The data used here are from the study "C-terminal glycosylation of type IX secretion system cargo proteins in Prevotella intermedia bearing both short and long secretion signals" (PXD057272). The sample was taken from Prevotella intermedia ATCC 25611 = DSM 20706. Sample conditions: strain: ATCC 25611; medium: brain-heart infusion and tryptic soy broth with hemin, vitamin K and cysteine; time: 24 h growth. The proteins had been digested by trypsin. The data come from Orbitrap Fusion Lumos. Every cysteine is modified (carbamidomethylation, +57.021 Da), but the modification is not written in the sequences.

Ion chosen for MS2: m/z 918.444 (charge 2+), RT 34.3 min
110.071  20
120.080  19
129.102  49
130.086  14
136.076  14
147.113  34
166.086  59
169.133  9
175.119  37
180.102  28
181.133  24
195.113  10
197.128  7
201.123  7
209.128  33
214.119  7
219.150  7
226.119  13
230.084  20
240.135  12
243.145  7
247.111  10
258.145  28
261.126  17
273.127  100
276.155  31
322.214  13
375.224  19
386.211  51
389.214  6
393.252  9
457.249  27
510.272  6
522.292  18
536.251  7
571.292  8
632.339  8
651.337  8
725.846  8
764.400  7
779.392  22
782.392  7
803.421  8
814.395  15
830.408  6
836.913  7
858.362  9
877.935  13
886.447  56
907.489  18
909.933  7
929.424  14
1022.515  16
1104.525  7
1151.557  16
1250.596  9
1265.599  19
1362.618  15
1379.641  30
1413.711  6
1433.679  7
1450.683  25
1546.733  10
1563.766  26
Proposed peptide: [Acetyl]-VMLANNEDKGAEFVEK 85%
Modified residues: acetylation on the N-terminus
Calculated monoisotopic mass: 1834.8771 Da
Matched intensity: 53%
Cleavages seen: 13 of 15
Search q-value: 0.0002
Residues whose order the peaks leave open: V1-M2, G10-A11
Ions assigned:
120.080 imm F
129.102 y_1-H2O
130.086 y_1-NH3
147.113 y_1
258.145 y_2-H2O
273.127 b_2
276.155 y_2
375.224 y_3
386.211 b_3
457.249 b_4
522.292 y_4
571.292 b_5
651.337 y_5
725.846 y_13(2+)
779.392 y_7
782.392 y_14(2+)
907.489 y_8
909.933 parent-NH3(2+)
1022.515 y_9
1151.557 y_10
1265.599 y_11
1362.618 y_12-NH3
1379.641 y_12
1450.683 y_13
1546.733 y_14-NH3
1563.766 y_14